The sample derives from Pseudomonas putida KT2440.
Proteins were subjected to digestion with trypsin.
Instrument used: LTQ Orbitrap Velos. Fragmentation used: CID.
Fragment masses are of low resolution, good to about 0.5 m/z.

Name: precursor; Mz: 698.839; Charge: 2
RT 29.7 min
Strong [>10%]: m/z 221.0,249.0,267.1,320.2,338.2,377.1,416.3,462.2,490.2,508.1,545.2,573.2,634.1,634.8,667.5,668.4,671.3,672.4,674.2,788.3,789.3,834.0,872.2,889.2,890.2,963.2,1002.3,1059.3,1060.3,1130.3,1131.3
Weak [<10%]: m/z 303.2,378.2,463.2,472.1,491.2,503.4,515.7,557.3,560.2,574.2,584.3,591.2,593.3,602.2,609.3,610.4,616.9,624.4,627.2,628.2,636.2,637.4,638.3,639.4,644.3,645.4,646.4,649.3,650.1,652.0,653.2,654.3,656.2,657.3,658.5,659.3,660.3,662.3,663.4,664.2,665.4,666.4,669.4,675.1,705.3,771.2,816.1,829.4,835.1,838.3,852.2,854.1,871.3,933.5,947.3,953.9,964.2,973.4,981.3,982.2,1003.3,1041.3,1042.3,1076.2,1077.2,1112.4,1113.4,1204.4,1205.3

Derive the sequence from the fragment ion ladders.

Precursor neutral mass is 1395.663 Da (m/z 698.839, charge state 2+).

y series, read from the C-terminus, beginning at water plus a proton (19.018):
y2 303.2: +284.2 = a gap consistent with F + H, or H + M(+15.99), or K/Q + R
y3 416.3: +113.1 = L/I
y4 545.2: +128.9 = E
y5 674.2: +129.0 = E
y6 788.3: +114.1 = N
y7 889.2: +100.9 = T
y8 1002.3: +113.1 = L/I
y9 1059.3: +57.0 = G
y10 1130.3: +71.0 = A
Between the last y ion and the whole peptide (MH+): 266.4 = a gap consistent with C + Y, or E + H

Stepping through the b ions from the N-terminus, beginning from a proton (1.007):
b2 267.1: +266.1 = a gap consistent with C + Y, or E + H
b3 338.2: +71.1 = A
b5 508.1: +169.9 = a gap consistent with A + V, or G + L/I
b6 609.3: +101.2 = T
b8 852.2: +242.9 = a gap consistent with D + K/Q, or E + N, or G + W, or R + S
b9 981.3: +129.1 = E
Going from the last b ion to the whole peptide (MH+ minus water): 397.4 = residues not identified by this step

Reading, N- to C-terminus: (266.1 Da)AGLTNEEL(284.2 Da) (unresolved stretches are given as masses). I and L are not distinguished.

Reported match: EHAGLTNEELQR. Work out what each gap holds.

The gap of 266.1 is EH, calculated 266.102.
The gap of 284.2 is QR, calculated 284.160.
Calculated mass 1395.674 Da; observed 1395.663 Da.

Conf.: secure, 99%
Marked peaks: 303.2 y2 | 416.3 y3 | 545.2 y4 | 674.2 y5 | 788.3 y6 | 889.2 y7 | 1002.3 y8 | 1059.3 y9 | 1130.3 y10 | 634.1 y11²⁺ | 267.1 b2 | 338.2 b3 | 508.1 b5 | 609.3 b6 | 852.2 b8 | 981.3 b9 | 656.2 y5-H2O | 871.3 y7-H2O | 872.2 y7-NH3 | 1112.4 y10-H2O | 249.0 b2-H2O | 320.2 b3-H2O | 377.1 b4-H2O | 490.2 b5-H2O | 591.2 b6-H2O | 705.3 b7-H2O | 963.2 b9-H2O | 1204.4 b11-H2O | 378.2 b4-H2O isotope | 491.2 b5-H2O isotope | 675.1 y5 isotope | 789.3 y6 isotope | 890.2 y7 isotope | 1003.3 y8 isotope | 1060.3 y9 isotope | 1131.3 y10 isotope